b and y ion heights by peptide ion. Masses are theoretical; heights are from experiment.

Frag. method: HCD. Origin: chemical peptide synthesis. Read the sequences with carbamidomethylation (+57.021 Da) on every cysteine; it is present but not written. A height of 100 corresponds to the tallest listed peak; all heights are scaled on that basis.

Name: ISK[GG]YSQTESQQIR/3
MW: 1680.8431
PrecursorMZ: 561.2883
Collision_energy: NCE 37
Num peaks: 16
175.119 25 y1
201.123 10 b2
288.203 13 y2
347.182 1 b5++
416.262 20 y3
443.261 6 b3
544.320 21 y4
606.325 6 b4
631.352 100 y5
693.357 3 b5
760.395 45 y6
821.415 2 b6
861.442 44 y7
989.501 6 y8
1076.533 15 y9
1239.596 10 y10

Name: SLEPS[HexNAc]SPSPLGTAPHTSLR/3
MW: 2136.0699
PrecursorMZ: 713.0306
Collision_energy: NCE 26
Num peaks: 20
175.119 13 y1
201.123 70 b2
330.166 70 b3
355.701 4 y6++
375.235 11 y3
427.219 3 b4
476.283 10 y4
575.322 29 y11++
613.342 3 y5
618.838 8 y12++
667.365 100 y13++
710.394 63 y6
710.881 49 y14++
781.432 18 y7
882.479 8 y8
939.501 19 y9
1149.637 37 y11
1236.670 4 y12
1333.722 58 y13
1420.754 8 y14

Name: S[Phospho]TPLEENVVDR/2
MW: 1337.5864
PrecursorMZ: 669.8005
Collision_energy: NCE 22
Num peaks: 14
175.119 2 y1
269.053 1 b2
290.146 4 y2
389.214 5 y3
479.190 1 b4
488.283 3 y4
535.777 100 y9++
586.301 2 y10++
602.326 5 y5
608.233 1 b5
731.368 12 y6
860.411 13 y7
973.495 13 y8
1070.548 9 y9

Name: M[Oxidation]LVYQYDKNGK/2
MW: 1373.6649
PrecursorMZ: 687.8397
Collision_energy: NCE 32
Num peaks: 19
147.113 4 y1
204.134 11 y2
261.127 79 b2
318.177 16 y3
360.195 100 b3
426.714 2 y7++
446.272 24 y4
508.246 10 y8++
523.258 5 b4
557.780 13 y9++
561.299 16 y5
614.322 3 y10++
651.317 2 b5
724.362 33 y6
814.380 1 b6
852.421 22 y7
1015.484 85 y8
1114.553 39 y9
1227.637 4 y10

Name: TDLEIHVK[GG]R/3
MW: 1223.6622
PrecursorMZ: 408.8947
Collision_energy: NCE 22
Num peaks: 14
175.119 1 y1
217.082 20 b2
327.196 7 y4++
330.166 2 b3
383.738 15 y5++
417.257 3 y2
448.259 16 y6++
459.209 1 b4
504.801 100 y7++
516.325 7 y3
562.315 66 y8++
653.384 8 y4
766.468 4 y5
895.511 1 y6

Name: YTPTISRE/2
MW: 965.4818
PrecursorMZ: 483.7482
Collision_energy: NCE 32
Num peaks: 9
265.118 11 b2
304.162 1 y2
351.693 56 y6++
391.194 11 y3
402.217 1 y7++
504.278 34 y4
605.325 57 y5
702.378 100 y6
803.426 3 y7

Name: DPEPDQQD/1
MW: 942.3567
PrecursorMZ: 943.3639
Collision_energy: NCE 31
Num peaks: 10
213.087 18 b2
262.103 7 y2
342.130 16 b3
390.162 7 y3
439.182 3 b4
505.189 3 y4
554.209 5 b5
602.242 100 y5
682.268 11 b6
810.326 8 b7

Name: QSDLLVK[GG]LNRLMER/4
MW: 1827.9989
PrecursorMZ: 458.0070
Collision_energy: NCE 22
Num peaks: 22
304.162 2 y2
331.125 5 b3
352.697 2 y5++
391.889 72 y8+++
409.719 31 y6++
424.912 85 y9+++
435.202 3 y3
444.209 17 b4
449.753 4 b7++
462.606 37 y10+++
466.261 87 y7++
500.301 11 y11+++
538.643 6 y12+++
548.286 2 y4
557.293 23 b5
567.654 9 y13+++
587.330 100 y8++
636.864 68 y9++
656.361 6 b6
693.406 20 y10++
749.948 2 y11++
807.461 1 y12++

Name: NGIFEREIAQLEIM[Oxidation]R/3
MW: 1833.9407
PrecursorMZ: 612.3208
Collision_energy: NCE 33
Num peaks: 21
172.072 54 b2
175.119 11 y1
285.156 43 b3
322.154 5 y2
423.709 3 b7++
435.238 18 y3
564.281 30 y4
579.799 1 b10++
637.848 7 y10++
677.365 28 y5
702.369 15 y11++
717.368 1 b6
775.903 100 y12++
805.424 11 y6
832.445 12 y13++
846.410 14 b7
860.956 8 y14++
876.461 9 y7
959.495 5 b8
1030.532 9 b9
1158.590 5 b10

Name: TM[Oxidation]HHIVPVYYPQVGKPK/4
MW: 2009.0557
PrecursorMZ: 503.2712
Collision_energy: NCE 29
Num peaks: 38
147.113 7 y1
244.166 40 y2
249.090 2 b2
262.108 2 b4++
264.679 5 y5++
318.650 27 b5++
368.184 41 b6++
372.261 4 y3
377.235 80 y7++
386.149 1 b3
416.710 28 b7++
425.908 18 y11+++
429.282 55 y4
458.766 8 y8++
466.245 69 b8++
523.208 23 b4
528.350 72 y5
540.298 8 y9++
547.776 100 b9++
587.998 2 y15+++
589.832 5 y10++
629.308 41 b10++
636.292 29 b5
638.358 51 y11++
656.409 20 y6
677.834 3 b11++
687.893 3 y12++
735.361 48 b6
741.864 2 b12++
753.462 64 y7
832.413 1 b7
916.525 7 y8
931.482 34 b8
932.482 16 b16++
1079.588 14 y9
1094.545 25 b9
1178.657 3 y10
1257.609 5 b10

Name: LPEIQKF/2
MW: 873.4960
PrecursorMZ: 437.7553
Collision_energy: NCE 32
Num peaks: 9
166.086 90 y1
211.144 9 b2
294.181 35 y2
340.187 29 b3
381.213 100 y6++
422.240 11 y3
535.324 21 y4
664.366 27 y5
761.419 34 y6

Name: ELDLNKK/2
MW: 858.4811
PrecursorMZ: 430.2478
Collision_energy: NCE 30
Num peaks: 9
147.113 37 y1
243.134 21 b2
275.208 18 y2
309.184 6 y5++
365.727 6 y6++
389.251 27 y3
502.335 24 y4
617.362 100 y5
713.383 6 b6

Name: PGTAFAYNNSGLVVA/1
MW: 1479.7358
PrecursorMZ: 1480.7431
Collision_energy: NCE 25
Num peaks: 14
327.166 3 b4
474.235 7 b5
545.272 15 b6
708.335 28 b7
773.415 9 y8
822.378 18 b8
936.421 25 b9
1007.516 8 y10
1023.453 21 b10
1080.474 11 b11
1154.584 5 y11
1193.559 57 b12
1292.627 100 b13
1391.695 77 b14